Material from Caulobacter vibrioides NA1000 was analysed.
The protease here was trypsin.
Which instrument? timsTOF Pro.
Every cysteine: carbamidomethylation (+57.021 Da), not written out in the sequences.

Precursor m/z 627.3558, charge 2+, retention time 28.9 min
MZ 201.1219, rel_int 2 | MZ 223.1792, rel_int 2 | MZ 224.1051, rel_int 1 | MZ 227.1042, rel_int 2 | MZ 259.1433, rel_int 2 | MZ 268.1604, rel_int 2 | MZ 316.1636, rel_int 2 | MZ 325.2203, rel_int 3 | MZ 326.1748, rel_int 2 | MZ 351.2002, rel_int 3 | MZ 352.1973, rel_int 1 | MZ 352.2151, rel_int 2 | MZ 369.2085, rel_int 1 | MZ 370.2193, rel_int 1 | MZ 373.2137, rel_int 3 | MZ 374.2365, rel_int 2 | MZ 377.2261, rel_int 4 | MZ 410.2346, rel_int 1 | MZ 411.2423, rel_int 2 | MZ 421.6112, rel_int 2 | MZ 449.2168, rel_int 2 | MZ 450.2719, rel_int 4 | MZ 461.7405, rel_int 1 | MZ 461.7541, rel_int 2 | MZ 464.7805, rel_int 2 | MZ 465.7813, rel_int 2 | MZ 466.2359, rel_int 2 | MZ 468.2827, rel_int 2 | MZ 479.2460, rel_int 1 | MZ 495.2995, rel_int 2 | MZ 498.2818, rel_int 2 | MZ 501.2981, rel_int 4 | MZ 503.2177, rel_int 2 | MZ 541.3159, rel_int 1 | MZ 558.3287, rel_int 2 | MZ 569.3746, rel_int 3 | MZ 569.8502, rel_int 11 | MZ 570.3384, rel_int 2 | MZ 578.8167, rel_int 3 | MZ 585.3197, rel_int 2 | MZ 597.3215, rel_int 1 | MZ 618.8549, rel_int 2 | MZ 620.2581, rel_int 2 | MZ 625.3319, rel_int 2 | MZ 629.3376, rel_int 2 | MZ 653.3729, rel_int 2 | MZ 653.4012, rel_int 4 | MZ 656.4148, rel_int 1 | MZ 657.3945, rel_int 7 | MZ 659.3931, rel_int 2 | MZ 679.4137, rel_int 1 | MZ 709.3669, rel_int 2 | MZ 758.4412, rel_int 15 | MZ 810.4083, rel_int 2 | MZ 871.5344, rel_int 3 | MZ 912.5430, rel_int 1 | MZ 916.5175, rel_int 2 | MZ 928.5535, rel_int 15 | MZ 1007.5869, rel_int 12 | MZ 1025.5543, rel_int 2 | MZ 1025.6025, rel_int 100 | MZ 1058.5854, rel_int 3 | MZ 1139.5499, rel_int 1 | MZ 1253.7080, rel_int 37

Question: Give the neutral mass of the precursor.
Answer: 1252.697 Da, i.e. (m/z − 1.00728) × 2.

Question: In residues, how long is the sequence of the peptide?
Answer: 12 residues.

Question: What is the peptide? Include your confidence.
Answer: DLPGLTVGKPEK
Reliability: 99%
Other candidates: nothing close

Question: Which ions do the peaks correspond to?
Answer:
* 373.2137 = y3+
* 501.2981 = y4+
* 558.3287 = y5+
* 657.3945 = y6+
* 758.4412 = y7+
* 871.5344 = y8+
* 928.5535 = y9+
* 464.7805 = y9++
* 1025.6025 = y10+
* 569.8502 = y11++
* 326.1748 = b3+
* 597.3215 = b6+
* 1007.5869 = y10-H2O+
* 201.1219 = a2+
* 618.8549 = prec-NH3++
* 227.1042 = int(PE)
* 468.2827 = int(PGLTV)

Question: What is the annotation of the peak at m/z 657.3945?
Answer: The identity of the m/z 657.3945 peak is y6+: the last 6 residues (VGKPEK), charge 1+.

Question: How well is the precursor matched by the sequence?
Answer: Error in ppm: -4.5 (calculated m/z 627.3586).